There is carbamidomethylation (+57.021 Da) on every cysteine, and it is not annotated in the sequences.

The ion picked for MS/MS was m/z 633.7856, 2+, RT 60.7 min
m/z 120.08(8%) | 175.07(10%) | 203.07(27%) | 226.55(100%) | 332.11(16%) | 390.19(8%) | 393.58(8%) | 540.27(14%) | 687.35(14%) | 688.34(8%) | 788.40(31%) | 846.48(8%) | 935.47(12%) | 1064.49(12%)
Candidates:
- SDEFTFTTYR (99%)
Calculated mass: 1265.5564 Da
Explained intensity: 48%
Precursor neutral mass: 1265.557 Da
Fragment assignments: y6 788.40, b2 203.07, b3 332.11, y5 687.35, y4 540.27, y7 935.47, a2 175.07, F immonium 120.08

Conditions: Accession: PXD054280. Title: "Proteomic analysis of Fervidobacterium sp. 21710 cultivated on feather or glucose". Experimental condition: organism: Fervidobacterium sp; strain: DSM 21710; genome: CP126500. Proteolytic enzyme: trypsin. Spectra were acquired on Orbitrap Exploris 480.